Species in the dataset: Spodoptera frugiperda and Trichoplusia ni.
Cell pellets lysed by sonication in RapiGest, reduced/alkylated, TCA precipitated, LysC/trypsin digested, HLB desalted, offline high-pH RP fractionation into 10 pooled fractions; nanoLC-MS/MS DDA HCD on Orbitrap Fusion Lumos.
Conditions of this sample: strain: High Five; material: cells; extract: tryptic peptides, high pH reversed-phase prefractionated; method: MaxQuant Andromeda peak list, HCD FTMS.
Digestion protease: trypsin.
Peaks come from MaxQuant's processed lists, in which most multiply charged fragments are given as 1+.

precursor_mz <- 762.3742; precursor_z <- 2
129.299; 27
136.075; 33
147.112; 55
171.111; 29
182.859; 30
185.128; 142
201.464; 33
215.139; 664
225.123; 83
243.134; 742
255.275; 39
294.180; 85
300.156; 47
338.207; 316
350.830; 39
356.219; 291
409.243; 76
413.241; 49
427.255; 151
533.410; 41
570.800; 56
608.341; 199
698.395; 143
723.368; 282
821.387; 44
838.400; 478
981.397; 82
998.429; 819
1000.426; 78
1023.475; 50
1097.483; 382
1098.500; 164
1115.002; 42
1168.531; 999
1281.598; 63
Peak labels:
- 147.11: y1 +K
- 294.18: y2 +F
- 608.34: y5 +NSL
- 723.37: y6 +D
- 838.40: y7 +N[Deamidated]
- 998.43: y8 +C[Carbamidomethyl]
- 1097.48: y9 +V
- 1168.53: y10 +A
- 1281.60: y11 +I
- 243.13: b2 +EL
- 356.22: b3 +I
- 427.26: b4 +A
- 981.40: y8-NH3
- 225.12: b2-H2O
- 338.21: b3-H2O
- 409.24: b4-H2O
- 215.14: a2
- 185.13: IA internal
Putative peptide: ELIAVC[Carbamidomethyl]N[Deamidated]DNSLFK 0.99
Chemical formula: C66H106N16O23S
Calculated mass: 1522.7337 Da
Error: +0.1 ppm
Matched intensity: 86%
Cleavages seen: 9 of 12
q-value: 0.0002
Stretches of unproven order: E1-L2, N9-L11